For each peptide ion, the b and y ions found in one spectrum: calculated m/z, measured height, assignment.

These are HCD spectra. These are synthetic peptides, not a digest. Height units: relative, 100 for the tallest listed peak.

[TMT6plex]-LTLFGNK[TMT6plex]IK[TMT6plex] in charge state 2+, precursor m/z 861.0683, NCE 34
343.254   100 "b1"
376.276   74 "y1"
444.302   60 "b2"
480.834   6 "y4(2+)"
489.360   31 "y2"
509.345   13 "y5(2+)"
557.386   57 "b3"
582.879   13 "y6(2+)"
616.892   24 "b7(2+)"
639.421   15 "y7(2+)"
673.434   42 "b8(2+)"
689.945   35 "y8(2+)"
704.454   42 "b4"
761.476   13 "b5"
846.618   15 "y3"
875.519   12 "b6"
960.661   12 "y4"
1017.682   46 "y5"
1164.750   41 "y6"
1232.777   15 "b7"
1277.835   20 "y7"
1345.861   14 "b8"
1378.882   33 "y8"

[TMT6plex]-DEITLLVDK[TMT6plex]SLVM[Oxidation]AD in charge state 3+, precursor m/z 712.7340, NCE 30
134.045   7 "y1"
205.082   9 "y2"
352.117   43 "y3"
451.186   10 "y4"
587.324   7 "b3"
688.371   19 "b4"
743.450   49 "b9(2+)"
786.966   57 "b10(2+)"
801.456   54 "b5"
843.508   85 "b11(2+)"
893.042   100 "b12(2+)"
914.540   26 "b6"
966.560   21 "b13(2+)"
1123.587   12 "y8"
1128.635   7 "b8"

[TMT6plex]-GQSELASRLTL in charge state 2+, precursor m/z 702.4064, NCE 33
132.102   4 "y1"
233.150   28 "y2"
287.192   27 "b1"
387.248   11 "y7(2+)"
415.250   30 "b2"
502.282   7 "b3"
529.793   100 "b8(2+)"
586.335   26 "b9(2+)"
589.367   9 "y5"
631.325   60 "b4"
636.859   68 "b10(2+)"
660.404   17 "y6"
744.409   47 "b5"
773.488   26 "y7"
815.446   52 "b6"
902.478   22 "b7"
989.563   23 "y9"
1117.621   12 "y10"

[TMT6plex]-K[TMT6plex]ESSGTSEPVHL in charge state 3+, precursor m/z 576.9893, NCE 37
132.102   2 "y1"
269.161   52 "y2"
294.218   1 "b1(2+)"
358.739   3 "b2(2+)"
368.229   1 "y3"
402.255   2 "b3(2+)"
445.771   3 "b4(2+)"
465.282   4 "y4"
474.282   3 "b5(2+)"
524.806   12 "b6(2+)"
568.322   24 "b7(2+)"
587.428   2 "b1"
632.843   100 "b8(2+)"
681.357   79 "y6"
730.904   30 "b10(2+)"
1048.604   2 "b6"
1264.678   6 "b8"

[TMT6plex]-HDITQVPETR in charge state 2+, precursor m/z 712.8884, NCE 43
175.119   50 "y1"
276.167   91 "y2"
367.229   21 "b1"
482.256   100 "b2"
502.262   38 "y4"
595.340   25 "b3"
601.330   12 "y5"
696.388   17 "b4"
824.446   45 "b5"
830.437   16 "y7"
923.515   15 "b6"
943.521   47 "y8"
1058.548   15 "y9"